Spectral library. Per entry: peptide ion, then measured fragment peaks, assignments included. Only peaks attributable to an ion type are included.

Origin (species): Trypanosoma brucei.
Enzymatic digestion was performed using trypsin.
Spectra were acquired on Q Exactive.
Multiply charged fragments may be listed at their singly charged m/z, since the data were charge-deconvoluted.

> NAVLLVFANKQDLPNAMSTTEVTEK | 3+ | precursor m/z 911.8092
  101.071=0.085 = imm Q
  120.081=0.240 = imm F
  129.103=0.192 = y1-H2O
  130.087=0.073 = y1-NH3
  147.113=0.202 = y1
  158.093=0.159 = a2
  186.088=0.355 = b2
  212.104=0.217 = PN internal
  213.160=0.045 = VL internal
  227.176=0.070 = LL internal
  257.161=0.088 = a3
  267.144=0.038 = b3-H2O
  283.140=0.197 = PNA internal
  285.156=0.831 = b3
  333.157=0.061 = FAN internal
  377.204=0.203 = y3
  398.241=0.264 = b4
  476.272=0.071 = y4
  494.297=0.072 = b5-NH3
  511.325=0.219 = b5
  610.391=0.080 = b6
  689.332=0.042 = y6-NH3
  706.365=0.054 = y6
  807.403=0.091 = y7
  894.443=0.438 = y8
  953.446=0.077 = y17++
  1025.488=0.156 = y9
  1096.515=0.196 = y10
  1168.577=0.092 = y21++
  1210.552=0.122 = y11
  1307.617=1.000 = y12
  1313.731=0.115 = b12
  1420.678=0.044 = y13
  1426.795=0.119 = b13
  1976.945=0.055 = y18
  2124.012=0.186 = y19
  2223.084=0.109 = y20
  2449.231=0.076 = y22
Confidence: near certain, 99%